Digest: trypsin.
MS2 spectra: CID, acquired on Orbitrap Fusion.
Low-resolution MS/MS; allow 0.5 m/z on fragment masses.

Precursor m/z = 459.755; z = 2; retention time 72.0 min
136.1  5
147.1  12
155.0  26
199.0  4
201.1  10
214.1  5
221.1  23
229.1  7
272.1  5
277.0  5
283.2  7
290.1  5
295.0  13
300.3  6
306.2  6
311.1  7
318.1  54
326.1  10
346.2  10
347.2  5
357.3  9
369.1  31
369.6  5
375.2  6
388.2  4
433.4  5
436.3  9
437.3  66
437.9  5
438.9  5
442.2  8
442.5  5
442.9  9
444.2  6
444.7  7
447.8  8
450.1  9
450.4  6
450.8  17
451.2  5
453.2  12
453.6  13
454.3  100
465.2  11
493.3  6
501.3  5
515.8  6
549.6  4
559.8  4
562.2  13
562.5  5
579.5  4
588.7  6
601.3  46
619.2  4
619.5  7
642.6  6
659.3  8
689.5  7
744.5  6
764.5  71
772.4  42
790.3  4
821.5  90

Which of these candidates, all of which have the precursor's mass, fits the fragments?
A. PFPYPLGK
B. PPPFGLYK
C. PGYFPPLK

C fits best. Matched b and y ions: 3 for A, 4 for B and 12 for C.

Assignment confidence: firm, 99%
Matched peaks: immonium Y = 136.1 | y1 = 147.1 | b2 = 155.0 | a3 = 290.1 | b3 = 318.1 | y3 = 357.3 | y4-H2O = 436.3 | precursor-H2O++ = 450.8 | y4 = 454.3 | b4 = 465.2 | b5 = 562.2 | y5 = 601.3 | b6 = 659.3 | y6 = 764.5 | b7 = 772.4 | y7 = 821.5